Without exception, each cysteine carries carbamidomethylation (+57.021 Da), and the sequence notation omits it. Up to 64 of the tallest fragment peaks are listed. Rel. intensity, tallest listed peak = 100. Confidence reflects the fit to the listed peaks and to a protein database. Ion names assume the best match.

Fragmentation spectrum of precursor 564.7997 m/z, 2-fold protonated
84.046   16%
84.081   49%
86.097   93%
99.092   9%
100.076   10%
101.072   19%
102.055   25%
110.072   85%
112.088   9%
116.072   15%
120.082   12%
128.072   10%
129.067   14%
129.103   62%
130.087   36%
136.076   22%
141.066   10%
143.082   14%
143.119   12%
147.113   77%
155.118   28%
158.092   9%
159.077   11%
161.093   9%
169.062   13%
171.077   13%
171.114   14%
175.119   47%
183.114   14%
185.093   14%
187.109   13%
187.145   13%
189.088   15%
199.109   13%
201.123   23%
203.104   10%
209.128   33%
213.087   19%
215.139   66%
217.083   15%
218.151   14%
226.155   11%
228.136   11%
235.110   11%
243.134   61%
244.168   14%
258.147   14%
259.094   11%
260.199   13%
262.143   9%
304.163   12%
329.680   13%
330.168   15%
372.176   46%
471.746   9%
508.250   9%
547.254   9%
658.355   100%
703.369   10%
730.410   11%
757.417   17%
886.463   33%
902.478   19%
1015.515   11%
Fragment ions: 658.355 (y5), 86.097 (L/I immonium), 147.113 (y1), 215.139 (a2), 129.103 (y1-H2O), 243.134 (b2), 84.081 (K-NH3 immonium), 372.176 (b3), 130.087 (y1-NH3), 886.463 (y7), 102.055 (E immonium), 757.417 (y6), 84.046 (E-H2O immonium), 258.147 (y2-H2O), 329.680 (y5^2), 1015.515 (y8), 112.088 (R-NH3 immonium)
First choice: LEEVPEREK
Confidence: 0.99
Also possible: none close
PTMs: none; Chemical formula: C48H81N13O18; Mass error: +2.3 ppm; Explained intensity: 49%; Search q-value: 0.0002; Taxon: Caenorhabditis elegans; Measured neutral mass: 1127.585 Da

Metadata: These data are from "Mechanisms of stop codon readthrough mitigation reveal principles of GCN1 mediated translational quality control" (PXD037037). Species in the dataset: Caenorhabditis elegans and Homo sapiens. Protease used: trypsin. The instrument was Q Exactive HF, and the fragmentation method was HCD.